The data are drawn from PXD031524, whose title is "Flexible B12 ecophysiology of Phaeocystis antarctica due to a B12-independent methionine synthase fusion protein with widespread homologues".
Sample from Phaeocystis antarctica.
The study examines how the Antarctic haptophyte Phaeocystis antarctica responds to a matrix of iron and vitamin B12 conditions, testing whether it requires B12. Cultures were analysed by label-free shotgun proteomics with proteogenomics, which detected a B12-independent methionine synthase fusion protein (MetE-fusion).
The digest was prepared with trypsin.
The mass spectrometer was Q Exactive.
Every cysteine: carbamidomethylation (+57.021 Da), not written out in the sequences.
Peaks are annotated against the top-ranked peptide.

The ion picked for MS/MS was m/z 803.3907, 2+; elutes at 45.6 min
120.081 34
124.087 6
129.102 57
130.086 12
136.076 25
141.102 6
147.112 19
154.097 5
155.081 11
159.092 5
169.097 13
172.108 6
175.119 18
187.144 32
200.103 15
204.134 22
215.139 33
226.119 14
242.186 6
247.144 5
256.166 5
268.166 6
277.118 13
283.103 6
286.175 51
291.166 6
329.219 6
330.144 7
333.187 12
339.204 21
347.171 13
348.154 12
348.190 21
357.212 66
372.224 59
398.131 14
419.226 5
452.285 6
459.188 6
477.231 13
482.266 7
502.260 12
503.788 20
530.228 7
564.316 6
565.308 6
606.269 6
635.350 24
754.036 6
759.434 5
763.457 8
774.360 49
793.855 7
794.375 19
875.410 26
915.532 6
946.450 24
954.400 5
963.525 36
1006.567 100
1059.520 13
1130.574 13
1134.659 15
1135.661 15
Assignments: {"Imm-F": 120.081, "y1-H2O": 129.102, "y1-NH3": 130.086, "y1": 147.112, "a2": 172.108, "b2": 200.103, "y2": 204.134, "internal ALA": 256.166, "y3": 291.166, "b3-NH3": 330.144, "b3": 347.171, "internal AFE": 348.154, "y4": 348.190, "b4-NH3": 459.188, "y5": 477.231, "b5-NH3": 530.228, "y6": 606.269, "y8": 774.360, "p-H2O^2+": 794.375, "y9": 875.410, "y10": 946.450, "y11": 1059.520, "y12": 1130.574}
Top hit: QAFEALATPAEEGSGK (prob. 0.99)
PTMs: none | Chemical formula: C69H108N18O26 | Backbone bonds with an ion: 13 of 15 | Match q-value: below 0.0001 | Organism: Phaeocystis antarctica | Neutral mass: 1604.767 Da | Order not shown by the fragments: Q1-A2, P9-A10
Probably co-isolated: TIAAIKPPLANAAPAGK (2+), giving b2 215.139, b3 286.175, b4 357.212, y4 372.224, y11 1006.567, y12 1134.659